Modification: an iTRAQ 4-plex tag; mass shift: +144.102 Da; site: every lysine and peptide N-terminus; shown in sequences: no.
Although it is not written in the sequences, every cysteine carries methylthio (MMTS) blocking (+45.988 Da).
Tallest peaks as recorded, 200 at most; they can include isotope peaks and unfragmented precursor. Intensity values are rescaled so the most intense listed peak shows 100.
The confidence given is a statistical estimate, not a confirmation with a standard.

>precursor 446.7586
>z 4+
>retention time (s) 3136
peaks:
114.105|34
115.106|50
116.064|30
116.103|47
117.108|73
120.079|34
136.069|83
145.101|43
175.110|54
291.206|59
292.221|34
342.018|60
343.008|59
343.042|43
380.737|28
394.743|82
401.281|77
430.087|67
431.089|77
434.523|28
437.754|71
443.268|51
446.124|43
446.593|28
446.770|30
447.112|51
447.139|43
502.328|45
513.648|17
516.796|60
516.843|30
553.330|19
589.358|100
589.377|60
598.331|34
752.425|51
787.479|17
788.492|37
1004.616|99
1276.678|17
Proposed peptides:
1. IKEEPFYSTLIR, probability 0.99
Molecular formula: C78[13C]6H134N18[15N]2O22; Share of listed intensity explained: 38%; Backbone bonds with an ion: 6 of 11; Protein: Small ribosomal subunit protein mL103 (rPPR7) (At4g36680, Q9M065); Taxon: Arabidopsis thaliana; Precursor neutral mass: 1783.005 Da
Explained peaks: 114.105 = reporter; 115.106 = reporter; 116.103 = reporter; 117.108 = reporter; 120.079 = Imm-F; 394.743 = b4(2+); 401.281 = y3; 443.268 = b5(2+); 502.328 = y4; 516.796 = b6(2+); 589.358 = y5; 598.331 = b7(2+); 752.425 = y6

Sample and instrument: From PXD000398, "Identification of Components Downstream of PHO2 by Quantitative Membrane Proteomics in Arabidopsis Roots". The sample was taken from Arabidopsis thaliana. Recorded for this sample: material: root; fraction: SCX fraction 48. Cleaved with trypsin. The instrument was TripleTOF 5600.